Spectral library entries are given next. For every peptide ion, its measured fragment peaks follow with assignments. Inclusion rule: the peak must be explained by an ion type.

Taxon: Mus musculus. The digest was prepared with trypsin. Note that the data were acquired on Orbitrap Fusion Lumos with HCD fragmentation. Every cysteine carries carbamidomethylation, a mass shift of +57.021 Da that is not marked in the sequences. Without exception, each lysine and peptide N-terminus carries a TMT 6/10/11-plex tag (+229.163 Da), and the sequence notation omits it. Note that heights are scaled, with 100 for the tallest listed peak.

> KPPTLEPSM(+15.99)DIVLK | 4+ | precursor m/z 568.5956
230.170	11	tag ion
263.070	4	int. M(+15.99)D
294.218	3	b1(2+)
350.102	4	int. SM(+15.99)D
376.276	38	y1
441.795	13	b4(2+)
447.155	18	int. PSM(+15.99)D
489.360	64	y2
498.337	21	b5(2+)
538.287	7	int. PPTLE
559.434	4	a1
562.858	100	b6(2+)
587.428	30	b1
588.428	62	y3
611.384	10	b7(2+)
645.895	24	b8-H2O(2+)
654.900	22	b8(2+)
701.512	3	y4
728.418	3	b9(2+)
776.926	3	b10-H2O(2+)
785.931	38	b10(2+)
816.539	4	y5
882.581	3	b4
995.664	4	b5
1096.712	3	a6
1124.707	20	b6
Match confidence: almost certain

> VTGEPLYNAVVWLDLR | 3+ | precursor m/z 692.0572
136.076	46	imm(Y)
158.092	6	y1-NH3
159.092	7	imm(W)
175.119	11	y1
230.170	14	tag ion
271.177	5	y2-NH3
278.114	8	int. YN
286.155	5	int. VW
288.203	52	y2
329.239	9	b1
349.151	5	int. YNA
430.286	8	b2
487.308	10	b3
516.314	5	y4
588.356	13	a4
616.351	100	b4
702.394	28	y5
713.403	16	b5
798.493	20	a6
801.462	44	y6
808.477	5	b6-H2O
826.487	85	b6
900.530	25	y7
961.557	6	a7
971.566	12	y8
989.551	12	b7
1085.610	17	y9
1103.592	8	b8
1248.672	7	y10
Match confidence: almost certain